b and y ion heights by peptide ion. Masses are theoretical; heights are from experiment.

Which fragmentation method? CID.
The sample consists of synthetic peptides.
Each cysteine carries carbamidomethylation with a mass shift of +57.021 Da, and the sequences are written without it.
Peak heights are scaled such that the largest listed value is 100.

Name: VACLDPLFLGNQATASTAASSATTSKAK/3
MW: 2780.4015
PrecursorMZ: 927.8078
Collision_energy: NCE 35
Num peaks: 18
331.1435 3 b3
444.2275 1 b4
559.2545 9 b5
769.3913 3 b7
793.4414 1 y8
848.4290 4 y18^2
876.9398 35 y19^2
880.4734 2 y9
916.4597 5 b8
933.4818 2 y20^2
1007.0160 13 y21^2
1029.5438 6 b9
1063.5580 3 y22^2
1112.0845 100 y23^2
1169.5979 39 y24^2
1210.6273 1 y13
1226.1399 16 y25^2
1306.1553 4 y26^2

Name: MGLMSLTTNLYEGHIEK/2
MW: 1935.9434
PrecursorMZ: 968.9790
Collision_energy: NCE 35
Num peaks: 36
302.1533 6 b3
389.2395 8 y3
433.1938 4 b4
520.2258 4 b5
526.2984 6 y4
583.3198 25 y5
602.3038 2 y10^2
633.3099 5 b6
652.8277 2 y11^2
709.3698 4 y12^2
712.3624 27 y6
734.3575 5 b7
752.8857 14 y13^2
774.8629 3 b14^2
818.4060 26 y14^2
831.4049 4 b15^2
835.4052 4 b8
874.9480 7 y15^2
875.4258 58 y7
895.9262 15 b16^2
903.4587 10 y16^2
949.4482 5 b9
988.5098 26 y8
1062.5322 14 b10
1102.5527 40 y9
1203.6005 58 y10
1225.5956 6 b11
1304.6481 100 y11
1354.6382 5 b12
1411.6595 2 b13
1417.7322 25 y12
1504.7642 33 y13
1548.7185 11 b14
1635.8047 3 y14
1661.8026 14 b15
1790.8452 4 b16

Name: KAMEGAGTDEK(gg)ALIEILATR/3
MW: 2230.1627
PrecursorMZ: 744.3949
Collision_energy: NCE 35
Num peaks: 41
259.1256 2 b5^2
276.1666 7 y2
331.1798 4 b3
347.2037 25 y3
373.6787 1 b8^2
408.2529 2 y7^2
431.1922 2 b9^2
460.2878 40 y4
464.7949 1 y8^2
495.7135 2 b10^2
500.3135 2 y9^2
517.2439 6 b5
573.3719 41 y5
588.2810 30 b6
616.7824 26 b11^2
621.3824 14 y10^2
645.3025 16 b7
652.3010 35 b12^2
685.9037 18 y11^2
702.4145 100 y6
708.8430 46 b13^2
765.3851 27 b14^2
793.9410 4 y13^2
815.4985 83 y7
822.4518 8 y14^2
829.9064 51 b15^2
857.9703 6 y15^2
861.3771 20 b9
886.4811 45 y16^2
928.5826 49 y8
942.9904 40 b17^2
951.0024 7 y17^2
978.5090 17 b18^2
990.4197 23 b10
999.6197 39 y9
1016.5226 13 y18^2
1029.0328 2 b19^2
1052.0411 12 y19^2
1232.5576 5 b11
1241.7576 3 y10
1303.5947 3 b12

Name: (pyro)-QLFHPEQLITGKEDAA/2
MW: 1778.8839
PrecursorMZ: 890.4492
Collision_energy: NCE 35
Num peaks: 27
405.1616 1 y4
509.2507 42 b4
533.2566 5 y5
587.8011 1 y11^2
590.2780 17 y6
606.3035 2 b5
624.3246 3 b11^2
636.3275 3 y12^2
691.3257 33 y7
704.8570 13 y13^2
735.3461 13 b6
752.8934 33 b13^2
778.3912 8 y14^2
804.4098 13 y8
810.4069 100 b14^2
834.9332 5 y15^2
845.9254 33 b15^2
863.4046 32 b7
917.4938 6 y9
976.4887 43 b8
1045.5524 5 y10
1089.5728 94 b9
1174.5950 5 y11
1190.6205 21 b10
1247.6418 13 b11
1271.6478 72 y12
1375.7368 8 b12

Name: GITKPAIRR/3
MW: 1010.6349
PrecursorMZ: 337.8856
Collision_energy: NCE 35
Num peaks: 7
171.1128 5 b2
175.1190 2 y1
306.7007 14 y5^2
370.7481 8 y6^2
419.2689 3 b8^2
421.2720 100 y7^2
612.3940 2 y5

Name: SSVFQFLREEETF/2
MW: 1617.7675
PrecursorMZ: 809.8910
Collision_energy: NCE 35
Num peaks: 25
267.1339 11 y2
396.1765 3 y3
421.2082 2 b4
525.2191 1 y4
535.7613 1 y8^2
547.7851 1 b9^2
549.2667 2 b5
599.7906 1 y9^2
612.3064 9 b10^2
654.2617 7 y5
673.3248 4 y10^2
676.8277 34 b11^2
696.3351 8 b6
722.8590 3 y11^2
727.3515 100 b12^2
766.3750 4 y12^2
923.4469 6 y7
965.5203 17 b8
1070.5153 10 y8
1094.5629 10 b9
1198.5739 4 y9
1223.6055 24 b10
1345.6423 3 y10
1352.6481 46 b11
1453.6958 1 b12

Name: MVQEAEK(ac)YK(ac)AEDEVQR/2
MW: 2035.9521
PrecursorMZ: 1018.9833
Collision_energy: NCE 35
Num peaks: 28
303.1775 5 y2
359.1747 1 b3
402.2459 13 y3
488.2173 3 b4
531.2885 26 y4
559.2545 5 b5
646.3155 42 y5
675.3384 1 y10^2
688.2971 6 b6
775.3581 51 y6
839.8996 5 y13^2
846.3952 100 y7
858.4026 26 b7
903.9288 17 y14^2
953.4631 1 y15^2
1021.4659 3 b8
1179.5641 62 y9
1191.5714 52 b9
1262.6085 29 b10
1349.6696 22 y10
1391.6511 20 b11
1478.7122 16 y11
1506.6781 7 b12
1549.7493 8 y12
1635.7207 8 b13
1678.7919 4 y13
1734.7891 10 b14
1862.8477 4 b15

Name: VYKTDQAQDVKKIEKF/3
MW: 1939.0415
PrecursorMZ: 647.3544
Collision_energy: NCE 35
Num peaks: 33
263.1390 4 b2
294.1812 4 y2
391.2340 4 b3
396.7525 2 y6^2
423.2238 2 y3
446.2867 10 y7^2
492.2816 4 b4
503.8002 2 y8^2
525.2485 2 b9^2
536.3079 6 y4
567.8295 5 y9^2
574.7828 2 b10^2
603.3481 7 y10^2
607.3086 8 b5
638.8303 15 b11^2
664.4028 5 y5
667.3774 10 y11^2
702.8777 3 b12^2
724.8908 20 y12^2
735.3672 2 b6
759.4197 4 b13^2
775.4147 94 y13^2
792.4978 7 y6
806.4043 3 b7
823.9410 16 b14^2
839.4622 100 y14^2
887.9885 8 b15^2
891.5662 4 y7
920.9938 14 y15^2
934.4629 1 b8
1006.5931 3 y8
1049.4899 8 b9
1148.5582 2 b10

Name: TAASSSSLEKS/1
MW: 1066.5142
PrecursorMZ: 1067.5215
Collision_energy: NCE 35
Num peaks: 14
363.1874 10 y3
418.1932 3 b5
476.2715 22 y4
505.2253 10 b6
563.3035 54 y5
592.2573 5 b7
650.3356 32 y6
705.3414 36 b8
737.3676 42 y7
824.3996 68 y8
834.3840 95 b9
895.4367 64 y9
962.4789 100 b10
966.4738 7 y10